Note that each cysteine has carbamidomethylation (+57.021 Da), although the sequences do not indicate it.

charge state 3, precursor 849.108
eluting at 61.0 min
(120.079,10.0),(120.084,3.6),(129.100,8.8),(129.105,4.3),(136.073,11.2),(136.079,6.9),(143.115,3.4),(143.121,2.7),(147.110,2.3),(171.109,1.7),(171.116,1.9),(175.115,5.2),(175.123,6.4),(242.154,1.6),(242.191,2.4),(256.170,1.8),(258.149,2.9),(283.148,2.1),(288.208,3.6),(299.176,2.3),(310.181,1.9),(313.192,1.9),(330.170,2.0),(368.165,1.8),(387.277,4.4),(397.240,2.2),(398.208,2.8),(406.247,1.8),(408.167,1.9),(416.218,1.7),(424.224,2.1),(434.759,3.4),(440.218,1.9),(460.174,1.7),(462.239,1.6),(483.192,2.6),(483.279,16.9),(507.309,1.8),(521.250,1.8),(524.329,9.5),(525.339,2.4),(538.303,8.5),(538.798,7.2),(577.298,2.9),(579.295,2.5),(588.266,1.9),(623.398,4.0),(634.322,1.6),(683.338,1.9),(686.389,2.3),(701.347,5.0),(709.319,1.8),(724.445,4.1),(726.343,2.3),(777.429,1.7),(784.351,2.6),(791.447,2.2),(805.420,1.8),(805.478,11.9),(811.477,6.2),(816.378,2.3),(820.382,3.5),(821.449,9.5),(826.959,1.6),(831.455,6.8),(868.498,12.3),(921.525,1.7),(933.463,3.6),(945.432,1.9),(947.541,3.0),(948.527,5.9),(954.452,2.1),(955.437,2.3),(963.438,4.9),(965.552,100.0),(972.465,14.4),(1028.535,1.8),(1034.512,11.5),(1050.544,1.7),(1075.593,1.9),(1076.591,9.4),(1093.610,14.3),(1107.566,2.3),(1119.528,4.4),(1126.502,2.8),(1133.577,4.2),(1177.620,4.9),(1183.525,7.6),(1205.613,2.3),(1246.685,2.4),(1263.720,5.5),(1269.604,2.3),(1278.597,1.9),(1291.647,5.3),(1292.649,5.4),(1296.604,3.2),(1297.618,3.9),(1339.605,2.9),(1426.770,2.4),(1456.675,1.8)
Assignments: 965.552 = y9, 483.279 = y9++, 972.465 = b8, 1093.610 = y10, 868.498 = y8, 136.073 = imm(Y), 120.079 = imm(F), 524.329 = y4, 1076.591 = y10-NH3, 129.100 = a1, 538.303 = y10-H2O++, 538.798 = y10-NH3++, 811.477 = y7, 948.527 = y9-NH3, 1263.720 = y12, 387.277 = y3, 1119.528 = b9, 724.445 = y6, 623.398 = y5, 288.208 = y2, 434.759 = y8++, 947.541 = y9-H2O, 1339.605 = b11, 1246.685 = y12-NH3, 1426.770 = y13, 726.343 = b6-H2O, 955.437 = b8-NH3, 397.240 = y7-H2O++, 954.452 = b8-H2O, 1075.593 = y10-H2O, 507.309 = y4-NH3, 406.247 = y7++
Rank 1: (+43.01)-LKDDQTLDFYGIQPGSTVHVLR
Chance of being right: 99%
Alternatives: none in contention
Chemical formula: C113H177N31O36; Matched intensity: 57%; Bonds covered: 13 of 21; From protein: Ubiquitin-like protein 7 (UBL7, Q96S82)
Likely also present: SGLFSAVTLQDTVSDR (2+, m/z 848.43): 820.382 = y7, 933.463 = y8, 1034.512 = y9, 1133.577 = y10, 1291.647 = y12

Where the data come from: Taxonomy: Homo sapiens. Recorded for this sample: clinical group: histologically normal; time: adult; material: CD4+ T cells; extract: basic reversed-phase peptide fractionation; method: basic reversed-phase fractionation, LTQ Orbitrap Elite; fraction: 19. The sample was digested using trypsin. Method used for fragmentation: HCD.